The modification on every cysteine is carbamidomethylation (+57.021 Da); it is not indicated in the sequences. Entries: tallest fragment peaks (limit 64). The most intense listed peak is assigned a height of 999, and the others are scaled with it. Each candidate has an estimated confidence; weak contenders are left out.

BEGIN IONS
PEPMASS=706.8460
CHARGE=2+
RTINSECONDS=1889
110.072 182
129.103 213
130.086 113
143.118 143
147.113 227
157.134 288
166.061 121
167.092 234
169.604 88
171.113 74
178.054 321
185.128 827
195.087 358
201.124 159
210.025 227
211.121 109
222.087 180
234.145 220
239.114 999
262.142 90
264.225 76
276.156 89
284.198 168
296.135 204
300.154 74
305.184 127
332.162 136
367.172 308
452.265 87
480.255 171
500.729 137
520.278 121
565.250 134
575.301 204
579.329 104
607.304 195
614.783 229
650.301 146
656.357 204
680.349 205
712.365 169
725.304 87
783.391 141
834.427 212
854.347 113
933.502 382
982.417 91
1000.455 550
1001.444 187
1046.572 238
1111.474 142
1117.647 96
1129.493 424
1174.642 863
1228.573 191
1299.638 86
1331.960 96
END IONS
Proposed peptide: IAVEGCAHGELEK
Reliability: high
Alternative assignments: -
Modifications: only the fixed ones; Elemental formula: C59H97N17O21S; Monoisotopic mass: 1411.6766 Da; Precursor error: +0.6 ppm; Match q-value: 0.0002; Neutral mass: 1411.677 Da; Residues whose order the peaks leave open: G5-C6, G9-L11
Peak assignments:
| m/z | ion |
|---|---|
| 110.072 | imm(H) |
| 129.103 | y1-18 |
| 130.086 | y1-17 |
| 147.113 | y1 |
| 157.134 | a2 |
| 185.128 | b2 |
| 276.156 | y2 |
| 284.198 | b3 |
| 300.154 | int. AVE |
| 500.729 | y9(2+) |
| 565.250 | y10(2+) |
| 575.301 | y5 |
| 614.783 | y11(2+) |
| 650.301 | y12(2+) |
| 712.365 | y6 |
| 783.391 | y7 |
| 1000.455 | y9 |
| 1111.474 | y10-18 |
| 1129.493 | y10 |
| 1228.573 | y11 |
Likely co-fragmented peptide: THGAIVNISSQASK (2+, m/z 706.88): y2 234.145, b2 239.114, b3 296.135, y3 305.184, b4 367.172, b5 480.255, b6 579.329, y6 607.304, y8 834.427, y9 933.502, y12 1174.642

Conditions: Protein cleavage by trypsin. Instrument used: Q Exactive. Fragmentation used: HCD.